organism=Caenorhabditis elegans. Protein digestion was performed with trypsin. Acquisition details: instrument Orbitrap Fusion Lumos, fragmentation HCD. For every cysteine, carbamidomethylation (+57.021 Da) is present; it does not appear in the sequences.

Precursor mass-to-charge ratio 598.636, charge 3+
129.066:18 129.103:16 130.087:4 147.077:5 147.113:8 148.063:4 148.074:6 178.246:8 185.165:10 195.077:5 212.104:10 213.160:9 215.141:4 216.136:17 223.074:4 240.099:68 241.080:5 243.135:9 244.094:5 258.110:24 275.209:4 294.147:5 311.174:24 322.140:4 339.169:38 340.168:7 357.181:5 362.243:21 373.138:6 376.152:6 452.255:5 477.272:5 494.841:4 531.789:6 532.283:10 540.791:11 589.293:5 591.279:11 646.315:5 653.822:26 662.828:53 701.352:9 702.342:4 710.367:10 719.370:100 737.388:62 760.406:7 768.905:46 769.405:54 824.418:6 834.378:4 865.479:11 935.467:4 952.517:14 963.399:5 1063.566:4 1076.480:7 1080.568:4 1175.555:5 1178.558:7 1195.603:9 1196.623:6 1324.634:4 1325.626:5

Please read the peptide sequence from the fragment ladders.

With a charge of 3+, the precursor at m/z 598.636 amounts to 1792.886 Da as a neutral molecule.

y ladder from the C-terminus, baseline water + proton = 19.018:
y1 147.113: +128.095 = K
y2 275.209: +128.096 = K
y3 362.243: +87.034 = S
y4 477.272: +115.029 = D
y6 737.388: +260.116 = a gap that could be L/I + M(+15.99), or P + Y
y7 865.479: +128.091 = K
y8 952.517: +87.038 = S
y9 1080.568: +128.051 = Q
y10 1195.603: +115.035 = D
y11 1324.634: +129.031 = E
Interval from the last y ion to the full peptide (MH+): 469.26 = a gap, left open

b series from the N-terminal end, starting value H+ (1.007):
b2 258.110: +257.103 = a gap that could be A + W, or C(+57.02) + P, or E + Q
b3 357.181: +99.071 = V

The complement of y 1324.634 lies 113.09 from b 357.181: L/I

Result: <gap 257.103>VLEDQSK<gap 260.116>DSKK, incomplete where a mass is shown. Each L may be isoleucine.

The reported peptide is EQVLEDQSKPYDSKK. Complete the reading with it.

257.103: EQ, 257.101 by calculation
260.116: PY, 260.116 by calculation
The whole peptide comes to 1792.884 Da, against 1792.886 measured.

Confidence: very strong
Matched peaks: 129.103 (y1-H2O); 130.087 (y1-NH3); 147.113 (y1); 185.165 (int VL-CO); 213.160 (int VL); 215.141 (int LE-CO); 216.136 (int SK); 240.099 (b2-H2O); 241.080 (b2-NH3); 243.135 (int LE); 244.094 (int DQ); 258.110 (b2); 275.209 (y2); 339.169 (b3-H2O); 357.181 (b3); 362.243 (y3); 373.138 (int EDQ); 376.152 (int PYD); 452.255 (b4-H2O); 477.272 (y4); 531.789 (y9-H2O++); 532.283 (y9-NH3++); 540.791 (y9++); 589.293 (y10-H2O++); 591.279 (int PYDSK); 653.822 (y11-H2O++); 662.828 (y11++); 710.367 (y12-H2O++); 719.370 (y12++); 737.388 (y6); 768.905 (y13++); 769.405 (y13++ isotope); 824.418 (y14-NH3++); 865.479 (y7); 952.517 (y8); 1080.568 (y9); 1195.603 (y10); 1324.634 (y11); 1325.626 (y11 isotope)